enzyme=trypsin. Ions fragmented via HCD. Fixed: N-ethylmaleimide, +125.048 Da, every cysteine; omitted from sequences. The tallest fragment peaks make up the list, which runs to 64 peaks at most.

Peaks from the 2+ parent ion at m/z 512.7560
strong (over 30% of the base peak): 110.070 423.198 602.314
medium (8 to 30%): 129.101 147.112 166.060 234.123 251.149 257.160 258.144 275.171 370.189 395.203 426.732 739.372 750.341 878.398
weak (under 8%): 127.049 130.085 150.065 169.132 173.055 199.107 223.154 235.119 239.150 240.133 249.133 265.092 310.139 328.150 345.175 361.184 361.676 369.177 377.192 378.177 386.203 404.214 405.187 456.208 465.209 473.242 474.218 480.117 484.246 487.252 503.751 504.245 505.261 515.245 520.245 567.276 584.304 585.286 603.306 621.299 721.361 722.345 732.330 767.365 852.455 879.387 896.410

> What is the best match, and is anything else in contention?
{"GDLHPTEQK": "secure, 99%"}

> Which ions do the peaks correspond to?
[(110.070, "imm(H)"), (129.101, "y1-H2O"), (130.085, "y1-NH3"), (147.112, "y1"), (173.055, "b2"), (199.107, "PT internal"), (223.154, "LH-CO internal"), (235.119, "HP internal"), (251.149, "LH internal"), (257.160, "y2-H2O"), (258.144, "a3"), (275.171, "y2"), (310.139, "PTE-H2O internal"), (328.150, "PTE internal"), (361.184, "y6-H2O(2+)"), (361.676, "y6-NH3(2+)"), (370.189, "y6(2+)"), (386.203, "y3-H2O"), (395.203, "a4"), (404.214, "y3"), (405.187, "b4-H2O"), (423.198, "b4"), (426.732, "y7(2+)"), (456.208, "PTEQ internal"), (465.209, "HPTE internal"), (484.246, "y8(2+)"), (487.252, "y4-H2O"), (503.751, "precursor-H2O(2+)"), (504.245, "precursor-NH3(2+)"), (505.261, "y4"), (584.304, "y5-H2O"), (585.286, "y5-NH3"), (602.314, "y5"), (621.299, "b6"), (721.361, "y6-H2O"), (722.345, "y6-NH3"), (732.330, "b7-H2O"), (739.372, "y6"), (750.341, "b7"), (852.455, "y7"), (878.398, "b8")]

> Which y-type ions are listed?
y1, y2, y3, y4, y5, y6, y7 and y8.